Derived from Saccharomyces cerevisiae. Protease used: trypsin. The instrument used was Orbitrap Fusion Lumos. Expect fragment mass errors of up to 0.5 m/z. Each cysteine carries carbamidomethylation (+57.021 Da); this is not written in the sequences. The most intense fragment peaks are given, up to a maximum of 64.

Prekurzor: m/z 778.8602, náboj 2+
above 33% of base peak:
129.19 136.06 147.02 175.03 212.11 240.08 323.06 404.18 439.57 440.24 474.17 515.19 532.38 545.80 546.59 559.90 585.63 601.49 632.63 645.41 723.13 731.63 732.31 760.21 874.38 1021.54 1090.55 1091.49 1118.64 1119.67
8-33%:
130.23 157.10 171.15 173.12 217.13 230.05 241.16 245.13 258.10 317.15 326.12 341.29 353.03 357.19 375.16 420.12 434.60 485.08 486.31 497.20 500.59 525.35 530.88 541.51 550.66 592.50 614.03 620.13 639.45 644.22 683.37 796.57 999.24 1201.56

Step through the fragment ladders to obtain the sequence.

Converting the precursor at m/z 778.8602 (2+) to neutral mass gives 1555.706 Da.

Here is the y series, read from the C-terminus and starting from water plus a proton (19.018):
y1 147.02: +128.00 = K/Q
y3 317.15: +170.13 = perhaps A + V, or G + L/I (order unknown)
y4 404.18: +87.03 = S
y5 532.38: +128.20 = K/Q
y6 645.41: +113.03 = L/I
y7 760.21: +114.80 = D
y8 874.38: +114.17 = N
y9 1021.54: +147.16 = F
y10 1118.64: +97.10 = P
Going from the last y ion to the whole peptide (MH+): 438.07 = a gap of unknown composition

The b ions, taken from the N-terminus, build up from a proton (1.007):
b2 258.10: +257.09 = perhaps A + W, or C(+57.02) + P, or E + K/Q, or R + T (order unknown)
b? 683.37: +425.27 = a gap of unknown composition

Across the two ladders, b 258.10 to the complement of y 1118.64: 180.98 = a gap of unknown composition

Together the steps give [257.09 Da][180.98 Da]PFNDL(K/Q)S[170.13 Da](K/Q), with each open stretch written as its mass. L = Leu or Ile.

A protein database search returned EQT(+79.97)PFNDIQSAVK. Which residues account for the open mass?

- EQ: calculated 257.101, observed 257.09
- T(+79.97): calculated 181.014, observed 180.98
- AV: calculated 170.106, observed 170.13
Whole peptide: calculated 1555.692 Da, measured 1555.706.

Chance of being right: 99%
Peaks accounted for:
| m/z | ion |
|---|---|
| 147.02 | y1+ |
| 317.15 | y3+ |
| 404.18 | y4+ |
| 532.38 | y5+ |
| 645.41 | y6+ |
| 760.21 | y7+ |
| 874.38 | y8+ |
| 1021.54 | y9+ |
| 1118.64 | y10+ |
| 559.90 | y10++ |
| 258.10 | b2+ |
| 683.37 | b5+ |
| 129.19 | y1-H2O+ |
| 1201.56 | y11-H3PO4+ |
| 601.49 | y11-H3PO4++ |
| 240.08 | b2-H2O+ |
| 341.29 | b3-H3PO4+ |
| 230.05 | a2+ |
| 1119.67 | y10+ iso1 |